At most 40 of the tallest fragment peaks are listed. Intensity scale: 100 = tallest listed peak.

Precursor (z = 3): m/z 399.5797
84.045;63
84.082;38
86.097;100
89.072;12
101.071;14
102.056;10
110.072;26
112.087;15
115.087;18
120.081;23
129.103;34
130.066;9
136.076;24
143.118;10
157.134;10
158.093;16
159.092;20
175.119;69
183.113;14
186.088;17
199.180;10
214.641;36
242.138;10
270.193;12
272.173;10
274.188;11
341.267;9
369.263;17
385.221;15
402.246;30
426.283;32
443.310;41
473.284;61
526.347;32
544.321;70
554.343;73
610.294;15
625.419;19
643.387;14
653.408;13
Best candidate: RLVGQVAANLR
Estimated confidence: firm, 99%
Modifications: none | Chemical formula: C51H93N19O14 | Calculated monoisotopic mass: 1195.7149 Da | Explained intensity: 64% | Bonds covered: 8 of 10 | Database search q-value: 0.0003 | Protein match: Large ribosomal subunit protein uL6 (rplF, A0A0K2G9V7) | Protein positions: 139-149 | Organism: Nitrospira moscoviensis | Precursor neutral mass: 1195.717 Da
Ion assignments: [(84.045, "immonium Q-NH3"), (86.097, "immonium L/I"), (101.071, "immonium Q"), (112.087, "immonium R-NH3"), (158.093, "y1-NH3"), (175.119, "y1"), (186.088, "internal-GQ"), (270.193, "b2"), (341.267, "a3"), (369.263, "b3"), (385.221, "y3-NH3"), (402.246, "y3"), (426.283, "b4"), (473.284, "y4"), (526.347, "a5"), (544.321, "y5"), (554.343, "b5"), (625.419, "a6"), (643.387, "y6"), (653.408, "b6")]

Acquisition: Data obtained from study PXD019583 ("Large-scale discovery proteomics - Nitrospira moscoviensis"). Organism of origin: Nitrospira moscoviensis. Conditions of this sample: strain: M-1; genome: NZ_CP011801.1; material: cells; medium: NOB mineral salts medium with nitrite; setting: membrane bioreactor, steady state; extract: membrane protein fraction (DDM solubilised). The peptides come from proteins digested with trypsin. The peptides were measured on Q Exactive.